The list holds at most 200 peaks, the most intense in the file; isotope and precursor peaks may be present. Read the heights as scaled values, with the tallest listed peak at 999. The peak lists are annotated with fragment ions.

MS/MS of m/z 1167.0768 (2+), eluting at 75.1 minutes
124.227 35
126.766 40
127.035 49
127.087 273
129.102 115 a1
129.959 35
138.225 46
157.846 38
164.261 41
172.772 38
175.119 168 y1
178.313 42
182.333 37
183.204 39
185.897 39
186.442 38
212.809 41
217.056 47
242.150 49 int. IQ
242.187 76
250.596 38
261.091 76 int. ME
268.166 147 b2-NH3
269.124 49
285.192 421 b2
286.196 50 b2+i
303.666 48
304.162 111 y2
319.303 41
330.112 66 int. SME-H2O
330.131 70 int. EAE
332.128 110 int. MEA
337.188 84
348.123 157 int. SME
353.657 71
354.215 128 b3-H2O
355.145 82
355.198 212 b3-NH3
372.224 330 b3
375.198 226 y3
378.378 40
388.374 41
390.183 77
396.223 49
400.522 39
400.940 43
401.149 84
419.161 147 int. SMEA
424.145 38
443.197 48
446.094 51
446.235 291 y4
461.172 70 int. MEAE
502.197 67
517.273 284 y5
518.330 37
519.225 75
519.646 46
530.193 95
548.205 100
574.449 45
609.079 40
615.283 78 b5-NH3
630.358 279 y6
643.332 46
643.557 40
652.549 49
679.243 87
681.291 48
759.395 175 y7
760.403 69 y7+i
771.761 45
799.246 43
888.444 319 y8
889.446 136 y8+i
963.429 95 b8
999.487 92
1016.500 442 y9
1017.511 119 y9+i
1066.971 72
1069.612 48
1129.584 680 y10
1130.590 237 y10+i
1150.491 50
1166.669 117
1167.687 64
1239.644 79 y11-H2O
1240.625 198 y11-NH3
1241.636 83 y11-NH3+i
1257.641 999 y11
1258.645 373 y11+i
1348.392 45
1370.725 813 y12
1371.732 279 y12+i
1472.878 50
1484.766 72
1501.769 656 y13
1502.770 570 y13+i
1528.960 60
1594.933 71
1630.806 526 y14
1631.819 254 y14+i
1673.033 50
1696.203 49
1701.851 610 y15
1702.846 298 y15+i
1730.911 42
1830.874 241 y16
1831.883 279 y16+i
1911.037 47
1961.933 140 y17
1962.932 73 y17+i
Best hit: (carb)-LKSMEAEMIQLQEELAAAER [98%]
Modified residues: carbamylation on the N-terminus; Chemical formula: C97H165N27O35S2; Calculated monoisotopic mass: 2332.1403 Da; Protein match: Myosin-9 (MYH9, P35579); Species: Homo sapiens; Stretches of unproven order: L1-K2

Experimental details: The specimen is from Homo sapiens. Digestion of the proteins employed trypsin. Fragmentation was carried out by HCD.